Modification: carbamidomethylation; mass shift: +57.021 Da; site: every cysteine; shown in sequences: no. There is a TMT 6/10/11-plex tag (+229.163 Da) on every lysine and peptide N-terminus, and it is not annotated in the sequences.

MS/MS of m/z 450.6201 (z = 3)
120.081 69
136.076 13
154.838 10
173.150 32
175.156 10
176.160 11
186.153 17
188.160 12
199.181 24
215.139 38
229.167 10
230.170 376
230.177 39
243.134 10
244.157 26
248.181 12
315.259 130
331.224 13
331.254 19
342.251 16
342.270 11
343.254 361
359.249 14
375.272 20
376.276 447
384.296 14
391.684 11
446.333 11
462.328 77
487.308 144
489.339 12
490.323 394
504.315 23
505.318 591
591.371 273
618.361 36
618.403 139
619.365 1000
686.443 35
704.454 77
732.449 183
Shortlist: {"LFELLEK": "50%", "IFEILEK": "50%"}
Peak assignments (first sequence):
120.08	imm F
215.14	internal EL-CO
230.17	intact tag
243.13	internal EL
244.16	y2-H2O++
315.26	a1
343.25	b1
359.25	y1-NH3
376.28	y1
462.33	a2
487.31	y2-H2O
490.32	b2
505.32	y2
591.37	a3
618.40	y3
619.37	b3
704.45	a4
732.45	b4

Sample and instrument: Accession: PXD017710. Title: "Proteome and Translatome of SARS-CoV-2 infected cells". The specimen is from Homo sapiens. Conditions of this sample: run type: fraction series; material: cells; fraction: 6. The proteins were cleaved with trypsin. Spectra were recorded on Q Exactive HF using HCD fragmentation.